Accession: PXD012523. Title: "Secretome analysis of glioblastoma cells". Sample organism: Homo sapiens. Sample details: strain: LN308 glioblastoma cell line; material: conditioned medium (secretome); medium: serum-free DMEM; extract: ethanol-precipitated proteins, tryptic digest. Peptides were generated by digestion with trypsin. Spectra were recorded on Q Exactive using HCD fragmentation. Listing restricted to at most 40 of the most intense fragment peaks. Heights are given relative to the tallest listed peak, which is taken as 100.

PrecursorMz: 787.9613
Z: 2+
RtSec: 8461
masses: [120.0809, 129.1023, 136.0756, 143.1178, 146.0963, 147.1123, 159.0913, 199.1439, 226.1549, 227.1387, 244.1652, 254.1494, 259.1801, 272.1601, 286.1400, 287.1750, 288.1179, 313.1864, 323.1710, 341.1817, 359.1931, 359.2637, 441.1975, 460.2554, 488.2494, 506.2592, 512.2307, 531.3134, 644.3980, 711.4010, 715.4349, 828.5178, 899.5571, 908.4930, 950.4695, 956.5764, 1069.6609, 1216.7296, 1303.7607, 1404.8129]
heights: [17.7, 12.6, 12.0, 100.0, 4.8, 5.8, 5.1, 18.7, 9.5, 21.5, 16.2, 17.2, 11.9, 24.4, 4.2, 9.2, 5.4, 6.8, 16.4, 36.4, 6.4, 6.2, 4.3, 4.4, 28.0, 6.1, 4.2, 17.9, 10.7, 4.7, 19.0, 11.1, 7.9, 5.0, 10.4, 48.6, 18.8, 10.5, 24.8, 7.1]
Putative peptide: [Carbamidomethyl]-LTSFIGAIAIGDLVK (confidence 85%)
Elemental formula: C73H123N17O21
Theoretical neutral mass: 1573.9079 Da
Precursor error: +0.1 ppm
Explained intensity: 76%
Backbone bonds with an ion: 12 of 14
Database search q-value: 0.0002
Species: Homo sapiens
Stretches of unproven order: G11-D12, L13-V14
Annotated peaks: 120.0809 [immonium F], 129.1023 [y1-18], 143.1178 [a1], 147.1123 [y1], 244.1652 [a2], 254.1494 [b2-18], 272.1601 [b2], 286.1400 [IGD internal], 313.1864 [GAIA internal], 341.1817 [b3-18], 359.1931 [b3], 359.2637 [y3], 488.2494 [b4-18], 506.2592 [b4], 531.3134 [y5], 644.3980 [y6], 715.4349 [y7], 828.5178 [y8], 899.5571 [y9], 956.5764 [y10], 1069.6609 [y11], 1216.7296 [y12], 1303.7607 [y13], 1404.8129 [y14]